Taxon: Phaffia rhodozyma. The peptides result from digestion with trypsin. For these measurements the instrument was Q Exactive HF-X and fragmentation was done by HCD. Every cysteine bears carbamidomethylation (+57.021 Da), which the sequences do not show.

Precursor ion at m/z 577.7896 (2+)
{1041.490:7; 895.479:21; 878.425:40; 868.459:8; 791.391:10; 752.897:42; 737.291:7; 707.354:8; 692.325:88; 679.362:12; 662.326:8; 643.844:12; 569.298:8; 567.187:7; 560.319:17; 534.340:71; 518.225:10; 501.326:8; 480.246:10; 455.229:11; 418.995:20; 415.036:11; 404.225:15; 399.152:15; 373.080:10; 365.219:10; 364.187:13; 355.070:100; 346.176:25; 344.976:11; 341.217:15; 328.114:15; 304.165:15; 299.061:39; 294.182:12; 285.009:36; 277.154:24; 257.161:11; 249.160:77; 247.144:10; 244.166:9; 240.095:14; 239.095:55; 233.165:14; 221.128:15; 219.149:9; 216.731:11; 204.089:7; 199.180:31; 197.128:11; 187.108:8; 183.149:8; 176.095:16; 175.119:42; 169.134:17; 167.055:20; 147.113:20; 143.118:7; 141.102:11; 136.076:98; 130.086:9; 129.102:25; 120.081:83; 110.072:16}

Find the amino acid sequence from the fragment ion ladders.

The precursor ion at m/z 577.7896 carries charge 2+, so its neutral mass is 1153.565 Da.

y series, read from the C-terminus, beginning at water plus a proton (19.018):
y1 147.113: +128.095 = K
y2 294.182: +147.069 = F
y3 365.219: +71.037 = A
y4 480.246: +115.027 = D
y6 692.325: +212.079 = maybe D + P; order not shown
y7 791.391: +99.066 = V
y8 878.425: +87.034 = S
y9 1041.490: +163.065 = Y
Gap from the last y ion to MH+: 113.08 = L/I

b series, read from the N-terminus, starting from a proton (1.007):
b2 277.154: +276.147 = maybe L/I + Y; order not shown
b3 364.187: +87.033 = S

Together the steps give LYSV{212.079}DAFK, with each open stretch written as its mass. Each L may be isoleucine.

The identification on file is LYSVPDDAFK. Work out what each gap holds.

The gap of 212.079 is PD, calculated 212.080.
Whole peptide: calculated 1153.566 Da, measured 1153.565.

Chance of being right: 0.99
Assigned peaks:
mz,ion
120.081,Imm-F
129.102,y1-H2O
130.086,y1-NH3
136.076,Imm-Y
147.113,y1
249.160,a2
277.154,b2
294.182,y2
328.114,int(PDD)
346.176,b3-H2O
364.187,b3
365.219,y3
399.152,int(PDDA)
480.246,y4
692.325,y6
791.391,y7
878.425,y8
1041.490,y9